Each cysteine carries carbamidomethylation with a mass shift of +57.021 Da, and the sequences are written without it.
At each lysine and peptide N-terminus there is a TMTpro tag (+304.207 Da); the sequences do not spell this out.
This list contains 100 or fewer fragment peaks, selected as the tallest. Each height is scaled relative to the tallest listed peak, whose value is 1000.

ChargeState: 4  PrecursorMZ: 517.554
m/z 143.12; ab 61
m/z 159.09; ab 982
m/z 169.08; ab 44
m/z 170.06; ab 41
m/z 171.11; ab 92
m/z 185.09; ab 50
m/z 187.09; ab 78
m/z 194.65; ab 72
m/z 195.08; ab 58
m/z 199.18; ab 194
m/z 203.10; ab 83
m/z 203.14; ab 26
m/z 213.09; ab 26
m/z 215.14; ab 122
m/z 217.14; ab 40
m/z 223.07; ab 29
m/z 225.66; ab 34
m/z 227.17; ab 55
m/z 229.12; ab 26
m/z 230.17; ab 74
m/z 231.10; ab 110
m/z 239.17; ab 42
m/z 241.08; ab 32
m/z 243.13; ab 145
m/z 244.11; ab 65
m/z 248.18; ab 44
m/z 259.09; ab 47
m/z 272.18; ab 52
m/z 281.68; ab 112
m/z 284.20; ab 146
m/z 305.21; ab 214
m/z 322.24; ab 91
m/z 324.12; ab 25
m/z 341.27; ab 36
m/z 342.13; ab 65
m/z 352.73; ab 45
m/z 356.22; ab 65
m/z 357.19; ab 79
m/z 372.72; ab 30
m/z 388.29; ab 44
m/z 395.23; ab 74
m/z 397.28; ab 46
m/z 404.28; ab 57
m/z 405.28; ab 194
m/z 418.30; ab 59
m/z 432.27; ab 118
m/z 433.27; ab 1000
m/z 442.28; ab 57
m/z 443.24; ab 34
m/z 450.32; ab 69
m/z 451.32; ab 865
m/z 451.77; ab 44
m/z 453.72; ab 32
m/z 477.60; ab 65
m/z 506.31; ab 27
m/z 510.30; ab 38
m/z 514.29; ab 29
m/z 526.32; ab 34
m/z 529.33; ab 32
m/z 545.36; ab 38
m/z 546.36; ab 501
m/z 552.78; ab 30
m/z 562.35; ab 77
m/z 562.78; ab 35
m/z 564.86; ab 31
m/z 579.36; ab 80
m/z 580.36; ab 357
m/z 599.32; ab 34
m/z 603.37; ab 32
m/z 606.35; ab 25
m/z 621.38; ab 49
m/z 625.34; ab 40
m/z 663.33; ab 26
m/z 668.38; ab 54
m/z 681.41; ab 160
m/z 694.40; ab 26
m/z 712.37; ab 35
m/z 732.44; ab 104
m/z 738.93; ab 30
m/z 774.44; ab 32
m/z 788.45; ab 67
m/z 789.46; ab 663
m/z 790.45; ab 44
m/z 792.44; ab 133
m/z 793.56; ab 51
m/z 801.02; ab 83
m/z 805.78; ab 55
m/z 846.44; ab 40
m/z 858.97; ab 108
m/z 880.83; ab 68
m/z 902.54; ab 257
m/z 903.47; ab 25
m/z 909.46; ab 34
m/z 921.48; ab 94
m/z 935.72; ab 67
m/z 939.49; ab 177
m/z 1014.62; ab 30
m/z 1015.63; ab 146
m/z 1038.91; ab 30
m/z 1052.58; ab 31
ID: QLWGLLIEETEK 99%
Modified residues: only the fixed ones; Molecular formula: C83[13C]14H157N17[15N]4O27; Monoisotopic mass: 2066.1909 Da; Bonds covered: 10 of 11; Species: Homo sapiens; Neutral mass: 2066.187 Da; Stretches of unproven order: none
Assigned peaks: 433.27: b1+ | 159.09: W immonium | 451.32: y1+ | 789.46: b4+ | 546.36: b2+ | 580.36: y2+ | 902.54: b5+ | 305.21: whole tag | 405.28: a1+ | 199.18: internal LL-CO | 939.49: y5+ | 681.41: y3+ | 284.20: internal GLL | 1015.63: b6+ | 243.13: internal IE | 792.44: y4-H2O+ | 215.14: internal IE-CO | 281.68: y2-H2O++ | 231.10: internal ET | 732.44: b3+ | 921.48: y5-H2O+ | 171.11: internal GL | 203.10: internal ET-CO | 357.19: internal LWG | 562.35: y2-H2O+ | 356.22: internal LIE | 244.11: internal WG | 143.12: internal GL-CO | 227.17: internal LL | 668.38: y9++ | 259.09: internal EE | 397.28: internal GLLI | 529.33: b2-NH3+ | 241.08: internal EE-H2O | 1052.58: y6+ | 213.09: internal ET-H2O

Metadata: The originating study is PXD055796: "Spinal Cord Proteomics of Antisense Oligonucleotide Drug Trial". Taxon: Homo sapiens. Sample conditions: run type: fraction series; material: spinal cord tissue; extract: high-pH reversed-phase peptide fraction; fraction: 05. For digestion, trypsin was used. Fragment spectra were generated by HCD and measured on Orbitrap Astral.